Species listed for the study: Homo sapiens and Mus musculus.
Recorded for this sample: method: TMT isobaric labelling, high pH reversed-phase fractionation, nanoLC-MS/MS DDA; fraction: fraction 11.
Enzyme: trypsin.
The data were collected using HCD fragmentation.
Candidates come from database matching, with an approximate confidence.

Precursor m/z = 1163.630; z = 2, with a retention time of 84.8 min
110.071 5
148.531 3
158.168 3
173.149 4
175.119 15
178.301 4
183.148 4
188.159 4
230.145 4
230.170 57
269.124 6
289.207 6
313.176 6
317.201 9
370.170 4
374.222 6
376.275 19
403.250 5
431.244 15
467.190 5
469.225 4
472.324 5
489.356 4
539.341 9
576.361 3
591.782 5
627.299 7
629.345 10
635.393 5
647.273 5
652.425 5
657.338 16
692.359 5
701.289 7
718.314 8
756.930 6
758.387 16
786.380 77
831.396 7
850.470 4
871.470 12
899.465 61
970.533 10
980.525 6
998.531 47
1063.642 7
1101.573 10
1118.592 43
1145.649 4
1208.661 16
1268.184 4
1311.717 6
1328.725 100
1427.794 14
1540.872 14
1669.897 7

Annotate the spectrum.
175.12: y(1); 472.32: y(4); 850.47: y(7); 1118.59: y(10); 1328.73: y(12); 1427.79: y(13); 1540.87: y(14); 317.20: b(1); 374.22: b(2); 431.24: b(3); 657.34: b(5); 786.38: b(6); 899.47: b(7); 998.53: b(8); 1208.66: b(10); 1101.57: y(10)-NH3; 980.53: b(8)-H2O; 289.21: a(1); 403.25: a(3); 629.35: a(5); 758.39: a(6); 871.47: a(7); 970.53: a(8); 269.12: int PGN; 370.17: int PGNT; 469.23: int PEEL; 647.27: int PGNTNY; 230.17: whole tag

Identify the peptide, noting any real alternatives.
- (+229.16)-SGGPEELVPIPGNTNYAILR	0.99

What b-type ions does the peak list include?
b1, b2, b3, b5, b6, b7, b8 and b10.

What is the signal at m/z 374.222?
Ion b(2) is the peak at m/z 374.222: the first 2 residues (SG), charge 1+.